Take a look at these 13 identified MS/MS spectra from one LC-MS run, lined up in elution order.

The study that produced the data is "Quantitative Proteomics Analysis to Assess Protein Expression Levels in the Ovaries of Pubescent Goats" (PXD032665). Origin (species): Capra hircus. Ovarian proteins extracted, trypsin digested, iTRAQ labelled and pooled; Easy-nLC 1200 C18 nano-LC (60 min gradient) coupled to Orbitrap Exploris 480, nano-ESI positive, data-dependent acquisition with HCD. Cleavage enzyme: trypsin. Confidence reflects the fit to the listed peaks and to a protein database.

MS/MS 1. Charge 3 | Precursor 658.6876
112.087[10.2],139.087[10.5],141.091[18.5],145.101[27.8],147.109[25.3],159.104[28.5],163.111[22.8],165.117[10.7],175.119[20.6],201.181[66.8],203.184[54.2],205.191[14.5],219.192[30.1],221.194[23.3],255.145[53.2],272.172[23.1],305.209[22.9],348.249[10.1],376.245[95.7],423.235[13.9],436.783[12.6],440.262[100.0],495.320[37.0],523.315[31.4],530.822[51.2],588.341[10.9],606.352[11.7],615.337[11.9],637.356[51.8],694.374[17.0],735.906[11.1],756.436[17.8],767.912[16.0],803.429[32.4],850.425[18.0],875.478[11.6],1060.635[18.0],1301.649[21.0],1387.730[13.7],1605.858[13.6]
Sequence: [iTRAQ8plex]-AFM[Oxidation]EDSTK[iTRAQ8plex]PAPR
Certainty: 99%
Modifications: an iTRAQ 8-plex tag on the N-terminus, oxidation on M3 and an iTRAQ 8-plex tag on K8; Calculated monoisotopic mass: 1973.0502 Da; Explained intensity: 54%; Backbone bonds with an ion: 8 of 11; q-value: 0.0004; Observed mass: 1973.041 Da
Labelled peaks: 175.119 y1; 272.172 y2; 440.262 y4; 436.783 y5++; 1060.635 y7; 530.822 y7++; 588.341 y8++; 376.245 b1; 523.315 b2; 767.912 b8++; 255.145 y2-NH3; 423.235 y4-NH3; 606.352 b3-CH4SO; 850.425 b5-CH4SO; 348.249 a1; 495.320 a2; 637.356 prec-CH4SO+++; 112.087 imm. R-NH3

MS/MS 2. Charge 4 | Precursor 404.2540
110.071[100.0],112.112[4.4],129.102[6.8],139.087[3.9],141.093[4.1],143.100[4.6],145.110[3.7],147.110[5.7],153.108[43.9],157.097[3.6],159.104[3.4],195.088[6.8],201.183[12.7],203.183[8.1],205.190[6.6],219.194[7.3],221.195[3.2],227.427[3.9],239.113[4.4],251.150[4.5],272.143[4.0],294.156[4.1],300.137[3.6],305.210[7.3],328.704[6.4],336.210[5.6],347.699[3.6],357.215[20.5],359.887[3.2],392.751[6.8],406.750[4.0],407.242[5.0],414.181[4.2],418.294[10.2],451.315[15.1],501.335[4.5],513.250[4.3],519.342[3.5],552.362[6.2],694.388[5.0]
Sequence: [iTRAQ8plex]-LTHGVLHTK[iTRAQ8plex]
Certainty: 99%
Modifications: an iTRAQ 8-plex tag on the N-terminus and an iTRAQ 8-plex tag on K9; Calculated monoisotopic mass: 1612.9874 Da; Explained intensity: 60%; Backbone bonds with an ion: 7 of 8; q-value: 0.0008; Observed mass: 1612.987 Da
Labelled peaks: 451.315 y1; 552.362 y2; 418.294 b1; 519.342 b2; 328.704 b3++; 357.215 b4++; 406.750 b5++; 336.210 y3-H2O++; 392.751 y4-H2O++; 501.335 b2-H2O; 129.102 GV-CO internal; 157.097 GV internal; 195.088 HG internal; 239.113 TH internal; 251.150 LH internal; 294.156 HGV internal; 110.071 imm. H; 305.210 whole tag

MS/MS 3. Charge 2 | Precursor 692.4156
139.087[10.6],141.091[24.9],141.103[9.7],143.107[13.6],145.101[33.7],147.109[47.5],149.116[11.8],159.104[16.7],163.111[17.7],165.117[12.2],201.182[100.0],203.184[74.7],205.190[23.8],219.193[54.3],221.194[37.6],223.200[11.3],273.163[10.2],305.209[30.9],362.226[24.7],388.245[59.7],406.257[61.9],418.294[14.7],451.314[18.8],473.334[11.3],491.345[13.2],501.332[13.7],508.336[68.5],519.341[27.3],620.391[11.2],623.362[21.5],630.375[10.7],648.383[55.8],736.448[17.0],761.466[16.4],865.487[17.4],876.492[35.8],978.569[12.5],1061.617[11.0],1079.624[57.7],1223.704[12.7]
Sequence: [iTRAQ8plex]-TIELDGK[iTRAQ8plex]
Certainty: 99%
Modifications: an iTRAQ 8-plex tag on the N-terminus and an iTRAQ 8-plex tag on K7; Calculated monoisotopic mass: 1382.8231 Da; Explained intensity: 38%; Backbone bonds with an ion: 6 of 6; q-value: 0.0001; Observed mass: 1382.817 Da
Labelled peaks: 451.314 y1; 508.336 y2; 623.362 y3; 736.448 y4; 865.487 y5; 978.569 y6; 406.257 b1; 519.341 b2; 648.383 b3; 761.466 b4; 876.492 b5; 501.332 b2-H2O; 630.375 b3-H2O; 491.345 a2; 620.391 a3; 305.209 whole tag

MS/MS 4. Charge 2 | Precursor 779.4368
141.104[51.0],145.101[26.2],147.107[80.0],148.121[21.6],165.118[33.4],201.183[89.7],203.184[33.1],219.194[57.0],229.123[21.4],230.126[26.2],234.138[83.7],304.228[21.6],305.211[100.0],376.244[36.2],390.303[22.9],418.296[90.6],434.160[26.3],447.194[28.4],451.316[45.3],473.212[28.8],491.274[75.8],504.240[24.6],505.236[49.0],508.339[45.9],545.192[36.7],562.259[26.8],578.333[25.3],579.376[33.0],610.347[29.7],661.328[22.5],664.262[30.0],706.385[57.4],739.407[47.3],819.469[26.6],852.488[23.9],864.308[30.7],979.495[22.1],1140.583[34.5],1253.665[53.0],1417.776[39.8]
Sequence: [iTRAQ8plex]-LC[Carbamidomethyl]QLC[Carbamidomethyl]AGK[iTRAQ8plex]
Certainty: 99%
Modifications: an iTRAQ 8-plex tag on the N-terminus, carbamidomethylation on C2, carbamidomethylation on C5 and an iTRAQ 8-plex tag on K8; Calculated monoisotopic mass: 1556.8628 Da; Explained intensity: 33%; Backbone bonds with an ion: 6 of 7; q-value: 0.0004; Observed mass: 1556.859 Da
Labelled peaks: 451.316 y1; 508.339 y2; 579.376 y3; 739.407 y4; 852.488 y5; 1140.583 y7; 418.296 b1; 706.385 b3; 819.469 b4; 979.495 b5; 390.303 a1; 305.211 whole tag

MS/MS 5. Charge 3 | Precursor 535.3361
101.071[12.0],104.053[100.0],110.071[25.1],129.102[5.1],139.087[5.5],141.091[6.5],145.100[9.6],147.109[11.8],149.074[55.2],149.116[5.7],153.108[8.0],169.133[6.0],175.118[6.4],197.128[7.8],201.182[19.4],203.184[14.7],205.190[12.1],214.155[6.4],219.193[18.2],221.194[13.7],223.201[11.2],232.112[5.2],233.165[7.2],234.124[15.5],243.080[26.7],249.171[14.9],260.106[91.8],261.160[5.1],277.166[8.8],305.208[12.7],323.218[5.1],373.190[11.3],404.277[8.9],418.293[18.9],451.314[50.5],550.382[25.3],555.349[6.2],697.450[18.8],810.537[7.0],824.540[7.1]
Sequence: [iTRAQ8plex]-LHQPPVIVLQR
Certainty: 90%
Modifications: an iTRAQ 8-plex tag on the N-terminus; Calculated monoisotopic mass: 1602.9877 Da; Explained intensity: 11%; Backbone bonds with an ion: 4 of 10; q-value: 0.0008; Observed mass: 1602.986 Da
Labelled peaks: 175.118 y1; 824.540 y7; 418.293 b1; 555.349 b2; 101.071 imm. Q; 110.071 imm. H

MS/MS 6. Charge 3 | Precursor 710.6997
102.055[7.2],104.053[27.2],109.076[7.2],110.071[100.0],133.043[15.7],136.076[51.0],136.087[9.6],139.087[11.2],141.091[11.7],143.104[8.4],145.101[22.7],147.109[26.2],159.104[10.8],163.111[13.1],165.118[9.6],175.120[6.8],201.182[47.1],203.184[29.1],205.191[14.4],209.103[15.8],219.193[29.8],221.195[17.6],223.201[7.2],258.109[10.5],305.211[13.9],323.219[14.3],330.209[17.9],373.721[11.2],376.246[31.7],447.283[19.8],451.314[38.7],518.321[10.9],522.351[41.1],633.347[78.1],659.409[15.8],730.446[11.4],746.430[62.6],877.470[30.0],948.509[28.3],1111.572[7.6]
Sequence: [iTRAQ8plex]-AAADLMAYC[Carbamidomethyl]EAHAK[iTRAQ8plex]
Certainty: 99%
Modifications: an iTRAQ 8-plex tag on the N-terminus, carbamidomethylation on C9 and an iTRAQ 8-plex tag on K14; Calculated monoisotopic mass: 2129.0859 Da; Explained intensity: 67%; Backbone bonds with an ion: 12 of 13; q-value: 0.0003; Observed mass: 2129.077 Da
Labelled peaks: 451.314 y1; 522.351 y2; 659.409 y3; 330.209 y3++; 730.446 y4; 376.246 b1; 447.283 b2; 518.321 b3; 633.347 b4; 746.430 b5; 877.470 b6; 948.509 b7; 1111.572 b8; 209.103 AH internal; 258.109 AAD internal; 102.055 imm. E; 104.053 imm. M; 110.071 imm. H; 133.043 imm. C(cam); 136.076 imm. Y; 305.211 whole tag

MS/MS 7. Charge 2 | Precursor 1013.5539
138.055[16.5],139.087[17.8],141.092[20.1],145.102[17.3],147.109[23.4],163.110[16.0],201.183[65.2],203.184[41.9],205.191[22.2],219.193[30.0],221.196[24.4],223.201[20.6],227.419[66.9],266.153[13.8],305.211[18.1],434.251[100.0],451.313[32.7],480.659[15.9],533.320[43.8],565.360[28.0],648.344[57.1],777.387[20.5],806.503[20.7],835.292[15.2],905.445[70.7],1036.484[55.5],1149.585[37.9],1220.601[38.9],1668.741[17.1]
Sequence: [iTRAQ8plex]-EVDEQMLAIQNK[iTRAQ8plex]
Certainty: 99%
Modifications: an iTRAQ 8-plex tag on the N-terminus and an iTRAQ 8-plex tag on K12; Calculated monoisotopic mass: 2025.1026 Da; Explained intensity: 50%; Backbone bonds with an ion: 9 of 11; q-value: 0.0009; Observed mass: 2025.093 Da
Labelled peaks: 451.313 y1; 565.360 y2; 806.503 y4; 434.251 b1; 533.320 b2; 648.344 b3; 777.387 b4; 905.445 b5; 1036.484 b6; 1220.601 b8; 305.211 whole tag

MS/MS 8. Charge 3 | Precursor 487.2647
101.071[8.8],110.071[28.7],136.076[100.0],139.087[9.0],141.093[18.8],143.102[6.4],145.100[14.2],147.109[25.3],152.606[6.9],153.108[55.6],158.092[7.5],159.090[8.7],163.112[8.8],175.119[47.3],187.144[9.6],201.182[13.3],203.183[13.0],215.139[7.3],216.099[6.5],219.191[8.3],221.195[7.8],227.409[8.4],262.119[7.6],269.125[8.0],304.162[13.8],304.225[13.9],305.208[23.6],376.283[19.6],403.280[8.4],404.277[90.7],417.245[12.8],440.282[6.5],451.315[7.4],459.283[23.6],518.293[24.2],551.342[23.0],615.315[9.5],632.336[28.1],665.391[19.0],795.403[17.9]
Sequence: [iTRAQ8plex]-VFNYNTLER
Certainty: 99%
Modifications: an iTRAQ 8-plex tag on the N-terminus; Calculated monoisotopic mass: 1458.7774 Da; Explained intensity: 54%; Backbone bonds with an ion: 7 of 8; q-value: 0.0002; Observed mass: 1458.772 Da
Labelled peaks: 175.119 y1; 304.162 y2; 417.245 y3; 518.293 y4; 632.336 y5; 795.403 y6; 404.277 b1; 665.391 b3; 158.092 y1-NH3; 615.315 y5-NH3; 376.283 a1; 187.144 TL-CO internal; 215.139 TL internal; 216.099 NT internal; 262.119 FN internal; 136.076 imm. Y

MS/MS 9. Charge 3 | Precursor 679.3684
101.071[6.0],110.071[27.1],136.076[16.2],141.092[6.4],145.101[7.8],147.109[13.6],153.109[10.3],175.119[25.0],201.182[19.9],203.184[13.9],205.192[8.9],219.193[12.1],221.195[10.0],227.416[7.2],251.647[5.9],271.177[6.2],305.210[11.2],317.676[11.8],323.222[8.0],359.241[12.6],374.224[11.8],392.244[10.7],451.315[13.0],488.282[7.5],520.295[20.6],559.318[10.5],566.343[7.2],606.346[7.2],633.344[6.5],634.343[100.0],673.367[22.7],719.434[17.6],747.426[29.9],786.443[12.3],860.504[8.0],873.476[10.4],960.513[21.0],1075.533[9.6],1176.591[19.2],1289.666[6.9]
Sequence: [iTRAQ8plex]-SQNIITDSSLNAEAIR
Certainty: 99%
Modifications: an iTRAQ 8-plex tag on the N-terminus; Calculated monoisotopic mass: 2035.0853 Da; Explained intensity: 63%; Backbone bonds with an ion: 14 of 15; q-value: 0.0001; Observed mass: 2035.083 Da
Labelled peaks: 175.119 y1; 359.241 y3; 488.282 y4; 559.318 y5; 673.367 y6; 786.443 y7; 873.476 y8; 960.513 y9; 1075.533 y10; 1176.591 y11; 1289.666 y12; 392.244 b1; 520.295 b2; 634.343 b3; 747.426 b4; 860.504 b5; 271.177 y2-NH3; 606.346 a3; 719.434 a4; 101.071 imm. Q; 305.210 whole tag

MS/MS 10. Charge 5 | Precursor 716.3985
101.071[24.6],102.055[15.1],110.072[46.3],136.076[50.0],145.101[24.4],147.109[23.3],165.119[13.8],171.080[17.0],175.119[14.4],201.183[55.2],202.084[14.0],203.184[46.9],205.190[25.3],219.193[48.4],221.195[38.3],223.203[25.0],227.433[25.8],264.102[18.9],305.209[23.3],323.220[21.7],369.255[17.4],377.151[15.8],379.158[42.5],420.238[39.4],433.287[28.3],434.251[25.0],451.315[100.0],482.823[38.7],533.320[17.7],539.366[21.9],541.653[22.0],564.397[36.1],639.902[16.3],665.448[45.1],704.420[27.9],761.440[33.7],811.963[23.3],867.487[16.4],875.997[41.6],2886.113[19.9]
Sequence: [iTRAQ8plex]-K[iTRAQ8plex]QVLSNENTQLNSNNGYLSTVTIK[iTRAQ8plex]
Certainty: 98%
Modifications: an iTRAQ 8-plex tag on the N-terminus, an iTRAQ 8-plex tag on K1 and an iTRAQ 8-plex tag on K24; Calculated monoisotopic mass: 3576.9880 Da; Explained intensity: 47%; Backbone bonds with an ion: 12 of 23; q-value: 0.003; Observed mass: 3576.956 Da
Labelled peaks: 451.315 y1; 564.397 y2; 665.448 y3; 369.255 b1++; 433.287 b2++; 482.823 b3++; 539.366 b4++; 639.902 b6++; 704.420 b7++; 761.440 b8++; 811.963 b9++; 875.997 b10++; 867.487 b10-NH3++; 101.071 imm. Q; 102.055 imm. E; 136.076 imm. Y; 305.209 whole tag

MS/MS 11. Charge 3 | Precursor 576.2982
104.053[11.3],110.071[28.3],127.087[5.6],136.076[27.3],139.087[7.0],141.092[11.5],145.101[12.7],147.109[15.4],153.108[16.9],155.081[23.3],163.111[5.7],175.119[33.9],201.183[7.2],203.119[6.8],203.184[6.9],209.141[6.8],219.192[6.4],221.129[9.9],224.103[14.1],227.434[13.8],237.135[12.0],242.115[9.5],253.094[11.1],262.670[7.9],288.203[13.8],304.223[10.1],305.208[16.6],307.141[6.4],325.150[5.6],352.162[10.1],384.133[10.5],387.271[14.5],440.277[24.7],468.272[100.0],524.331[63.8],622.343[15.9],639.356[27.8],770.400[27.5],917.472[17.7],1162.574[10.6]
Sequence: [iTRAQ8plex]-YPGSTFMDHVLR
Certainty: 99%
Modifications: an iTRAQ 8-plex tag on the N-terminus; Calculated monoisotopic mass: 1725.8815 Da; Explained intensity: 77%; Backbone bonds with an ion: 10 of 11; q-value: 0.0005; Observed mass: 1725.873 Da
Labelled peaks: 175.119 y1; 288.203 y2; 387.271 y3; 524.331 y4; 262.670 y4++; 639.356 y5; 770.400 y6; 917.472 y7; 1162.574 y10; 468.272 b1; 622.343 b3; 440.277 a1; 127.087 PG-CO internal; 155.081 PG internal; 209.141 HV-CO internal; 224.103 PGS-H2O internal; 237.135 HV internal; 242.115 PGS internal; 253.094 DH internal; 352.162 DHV internal; 384.133 MDH internal; 104.053 imm. M; 110.071 imm. H; 136.076 imm. Y

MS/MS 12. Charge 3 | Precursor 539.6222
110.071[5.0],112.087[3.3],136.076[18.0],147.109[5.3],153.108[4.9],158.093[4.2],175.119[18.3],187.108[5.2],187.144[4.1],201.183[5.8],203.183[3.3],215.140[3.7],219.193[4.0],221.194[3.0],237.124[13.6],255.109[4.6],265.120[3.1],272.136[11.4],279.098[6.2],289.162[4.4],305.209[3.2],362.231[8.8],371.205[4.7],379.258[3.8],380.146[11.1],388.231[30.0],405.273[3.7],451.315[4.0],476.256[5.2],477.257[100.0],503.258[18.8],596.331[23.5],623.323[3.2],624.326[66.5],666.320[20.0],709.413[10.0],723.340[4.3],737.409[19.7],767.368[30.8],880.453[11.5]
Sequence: [iTRAQ8plex]-GDFIITYDVNR
Certainty: 99%
Modifications: an iTRAQ 8-plex tag on the N-terminus; Calculated monoisotopic mass: 1615.8513 Da; Explained intensity: 87%; Backbone bonds with an ion: 10 of 10; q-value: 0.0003; Observed mass: 1615.845 Da
Labelled peaks: 175.119 y1; 289.162 y2; 388.231 y3; 503.258 y4; 666.320 y5; 767.368 y6; 880.453 y7; 362.231 b1; 477.257 b2; 624.326 b3; 737.409 b4; 158.093 y1-NH3; 272.136 y2-NH3; 371.205 y3-NH3; 596.331 a3; 709.413 a4; 187.144 IT-CO internal; 215.140 IT internal; 237.124 TY-CO internal; 265.120 TY internal; 279.098 YD internal; 380.146 TYD internal; 112.087 imm. R-NH3; 136.076 imm. Y

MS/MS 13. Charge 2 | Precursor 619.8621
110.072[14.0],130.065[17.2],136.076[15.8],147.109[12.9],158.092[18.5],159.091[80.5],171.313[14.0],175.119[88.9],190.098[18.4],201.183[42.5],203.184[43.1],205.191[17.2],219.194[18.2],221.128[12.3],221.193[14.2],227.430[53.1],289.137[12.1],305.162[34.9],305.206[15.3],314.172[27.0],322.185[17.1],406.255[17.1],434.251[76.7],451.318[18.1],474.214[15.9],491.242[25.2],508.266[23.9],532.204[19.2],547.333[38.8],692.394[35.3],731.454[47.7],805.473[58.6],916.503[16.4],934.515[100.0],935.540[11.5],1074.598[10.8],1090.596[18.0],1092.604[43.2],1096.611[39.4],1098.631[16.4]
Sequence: [iTRAQ8plex]-EIALWFR
Certainty: 95%
Modifications: an iTRAQ 8-plex tag on the N-terminus; Calculated monoisotopic mass: 1237.7126 Da; Explained intensity: 46%; Backbone bonds with an ion: 5 of 6; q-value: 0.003; Observed mass: 1237.710 Da
Labelled peaks: 175.119 y1; 322.185 y2; 508.266 y3; 692.394 y5; 805.473 y6; 434.251 b1; 547.333 b2; 731.454 b4; 158.092 y1-NH3; 305.162 y2-NH3; 491.242 y3-NH3; 406.255 a1; 159.091 imm. W